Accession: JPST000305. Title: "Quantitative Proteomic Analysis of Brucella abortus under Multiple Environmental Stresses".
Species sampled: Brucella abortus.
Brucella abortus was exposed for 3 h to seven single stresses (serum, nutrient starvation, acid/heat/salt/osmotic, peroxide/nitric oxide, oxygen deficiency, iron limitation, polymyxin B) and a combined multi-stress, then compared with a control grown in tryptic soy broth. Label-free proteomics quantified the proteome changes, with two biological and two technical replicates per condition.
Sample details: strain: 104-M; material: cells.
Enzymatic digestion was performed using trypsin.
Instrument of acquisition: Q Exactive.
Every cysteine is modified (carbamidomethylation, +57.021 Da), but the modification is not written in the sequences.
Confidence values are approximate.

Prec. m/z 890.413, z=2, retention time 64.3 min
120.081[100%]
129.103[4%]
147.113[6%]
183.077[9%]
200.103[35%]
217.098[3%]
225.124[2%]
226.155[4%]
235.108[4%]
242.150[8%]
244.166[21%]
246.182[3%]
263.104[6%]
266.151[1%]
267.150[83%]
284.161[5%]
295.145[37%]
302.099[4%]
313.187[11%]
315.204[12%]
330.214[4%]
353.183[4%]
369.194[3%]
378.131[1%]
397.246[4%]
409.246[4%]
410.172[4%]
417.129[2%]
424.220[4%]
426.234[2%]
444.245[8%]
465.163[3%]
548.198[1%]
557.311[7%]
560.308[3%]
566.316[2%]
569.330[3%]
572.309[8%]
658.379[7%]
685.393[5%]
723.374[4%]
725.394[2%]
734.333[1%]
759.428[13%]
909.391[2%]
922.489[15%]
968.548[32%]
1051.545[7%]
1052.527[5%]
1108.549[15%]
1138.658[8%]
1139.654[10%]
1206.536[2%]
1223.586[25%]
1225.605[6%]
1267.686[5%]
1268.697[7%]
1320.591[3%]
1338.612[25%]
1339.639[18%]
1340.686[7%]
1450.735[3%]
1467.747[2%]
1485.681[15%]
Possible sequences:
1. FFFDN(deam)GEYTTLEAPK (0.99)
Chemical formula: C84H114N16O27
Calculated monoisotopic mass: 1778.8039 Da
Backbone bonds with an ion: 12 of 14
Source protein: Acetyl-coenzyme A carboxylase carboxyl transferase subunit beta (accD, Q57AF3)
Position in protein: 65-79
Residues the ladder does not order: T10-L11
Ion assignments:
120.08	imm. F
267.15	a2
295.15	b2
1338.61	y12
1223.59	y11
244.17	y2
922.49	y8
1485.68	y13
1108.55	y10
759.43	y7
315.20	y3
444.25	y4
658.38	y6
1051.55	y9
147.11	y1
263.10	int(FD)
235.11	int(FD-CO)
410.17	int(FFD)
129.10	y1-H2O
302.10	int(N(deam)GE)
226.16	y2-H2O
1320.59	y12-H2O
465.16	int(N(deam)GEY)
417.13	int(DN(deam)GE)
426.23	y4-H2O
378.13	int(FDN(deam))
734.33	y13-H2O²⁺